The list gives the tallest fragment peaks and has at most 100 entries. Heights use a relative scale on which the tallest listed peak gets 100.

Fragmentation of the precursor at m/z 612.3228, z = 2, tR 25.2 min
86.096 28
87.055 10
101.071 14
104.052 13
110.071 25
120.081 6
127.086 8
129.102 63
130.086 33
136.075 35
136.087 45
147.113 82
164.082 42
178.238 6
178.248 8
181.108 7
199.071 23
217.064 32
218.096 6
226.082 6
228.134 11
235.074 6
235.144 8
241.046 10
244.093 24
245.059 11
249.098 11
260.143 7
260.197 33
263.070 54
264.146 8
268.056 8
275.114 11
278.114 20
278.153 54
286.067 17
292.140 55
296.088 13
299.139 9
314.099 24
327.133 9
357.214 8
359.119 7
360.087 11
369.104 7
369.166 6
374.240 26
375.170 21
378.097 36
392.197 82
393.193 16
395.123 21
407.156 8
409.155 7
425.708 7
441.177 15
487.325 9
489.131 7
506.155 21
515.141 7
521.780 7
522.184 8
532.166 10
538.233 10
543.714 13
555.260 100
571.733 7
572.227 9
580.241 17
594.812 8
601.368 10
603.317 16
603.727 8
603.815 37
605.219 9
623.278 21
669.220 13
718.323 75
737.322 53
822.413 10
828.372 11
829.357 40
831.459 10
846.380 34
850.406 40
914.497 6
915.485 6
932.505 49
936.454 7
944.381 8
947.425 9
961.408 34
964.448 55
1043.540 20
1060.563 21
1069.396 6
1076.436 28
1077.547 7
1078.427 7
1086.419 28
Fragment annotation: 86.096 immonium L/I, 87.055 immonium N, 101.071 immonium Q, 110.071 immonium H, 129.102 y1-H2O, 130.086 y1-NH3, 136.087 a1, 147.113 y1, 164.082 b1, 260.197 y2, 264.146 a2, 275.114 b2-NH3, 292.140 b2, 357.214 y3-NH3, 369.166 b6++, 374.240 y3, 393.193 b3, 425.708 b7++, 487.325 y4, 521.780 y9-H2O++, 601.368 y5, 603.317 precursor-H2O++, 603.815 precursor-NH3++, 623.278 b5, 737.322 b6, 822.413 a7, 831.459 y7, 850.406 b7, 914.497 y8-H2O, 915.485 y8-NH3, 932.505 y8, 936.454 a8, 947.425 b8-NH3, 964.448 b8, 1043.540 y9-NH3, 1060.563 y9
Candidate: [+26.0157]-HQTTENLNLK
Assignment confidence: strong, 85%
Mods: an acetaldehyde adduct on the N-terminus
Calculated monoisotopic mass: 1222.6306 Da
Error: +0.4 ppm
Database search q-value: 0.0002
Precursor neutral mass: 1222.631 Da

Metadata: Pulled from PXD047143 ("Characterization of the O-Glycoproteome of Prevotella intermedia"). The biological source of the sample is Prevotella intermedia ATCC 25611 = DSM 20706. The sample was digested using trypsin. MS instrument: Orbitrap Fusion Lumos | fragmentation: HCD.